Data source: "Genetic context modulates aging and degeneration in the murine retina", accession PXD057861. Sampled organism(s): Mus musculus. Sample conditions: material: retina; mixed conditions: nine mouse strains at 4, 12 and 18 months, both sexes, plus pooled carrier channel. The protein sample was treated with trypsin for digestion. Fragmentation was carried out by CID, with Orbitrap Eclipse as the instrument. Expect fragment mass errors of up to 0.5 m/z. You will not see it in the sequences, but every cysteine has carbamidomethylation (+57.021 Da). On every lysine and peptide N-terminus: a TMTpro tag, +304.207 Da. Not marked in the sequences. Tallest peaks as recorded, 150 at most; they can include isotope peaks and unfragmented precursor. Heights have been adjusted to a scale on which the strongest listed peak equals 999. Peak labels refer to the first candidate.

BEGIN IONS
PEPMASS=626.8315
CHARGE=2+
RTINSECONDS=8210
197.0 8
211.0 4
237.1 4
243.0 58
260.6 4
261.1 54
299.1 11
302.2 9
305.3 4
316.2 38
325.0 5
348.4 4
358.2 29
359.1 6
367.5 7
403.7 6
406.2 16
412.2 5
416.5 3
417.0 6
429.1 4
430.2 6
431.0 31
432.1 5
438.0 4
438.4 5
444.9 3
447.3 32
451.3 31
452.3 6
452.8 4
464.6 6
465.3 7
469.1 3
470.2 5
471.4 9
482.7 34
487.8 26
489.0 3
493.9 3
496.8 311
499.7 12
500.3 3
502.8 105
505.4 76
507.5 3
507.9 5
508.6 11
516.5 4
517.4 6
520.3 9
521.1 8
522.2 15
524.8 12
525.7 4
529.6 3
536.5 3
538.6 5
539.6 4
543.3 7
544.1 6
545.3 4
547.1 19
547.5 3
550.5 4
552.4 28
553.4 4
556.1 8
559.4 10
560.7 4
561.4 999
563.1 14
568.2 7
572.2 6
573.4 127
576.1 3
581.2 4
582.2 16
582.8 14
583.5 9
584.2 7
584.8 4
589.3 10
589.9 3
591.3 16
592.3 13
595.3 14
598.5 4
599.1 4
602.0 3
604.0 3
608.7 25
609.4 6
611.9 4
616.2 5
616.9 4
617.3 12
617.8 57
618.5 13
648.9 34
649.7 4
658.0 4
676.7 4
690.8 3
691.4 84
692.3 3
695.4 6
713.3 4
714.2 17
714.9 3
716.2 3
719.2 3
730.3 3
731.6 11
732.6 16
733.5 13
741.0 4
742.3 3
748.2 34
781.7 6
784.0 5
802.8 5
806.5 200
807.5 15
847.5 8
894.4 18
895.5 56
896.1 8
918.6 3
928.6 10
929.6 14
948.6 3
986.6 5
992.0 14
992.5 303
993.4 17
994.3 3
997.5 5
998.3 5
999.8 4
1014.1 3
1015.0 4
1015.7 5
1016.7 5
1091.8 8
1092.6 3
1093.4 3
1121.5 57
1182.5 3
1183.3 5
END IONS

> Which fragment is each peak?
y(2) 261.1
y(3) 447.3
y(5) 748.2
b(2) 505.4
b(3) 691.4
b(4) 806.5
b(5) 992.5
b(6) 1121.5
y(2)-H2O 243.0
parent-H2O^2+ 617.8
b(3) 13C 692.3
b(4) 13C 807.5
b(5) 13C 993.4

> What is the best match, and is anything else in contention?
TVWDWEL
Estimated confidence: secure, 99%

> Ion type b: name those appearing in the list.
b2, b3, b4, b5 and b6.

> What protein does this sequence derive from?
Endoplasmin (Hsp90b1, P08113), residues 329 to 335.

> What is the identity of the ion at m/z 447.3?
m/z 447.3 is assigned as y(3), that is, the last 3 residues (WEL), charge 1+.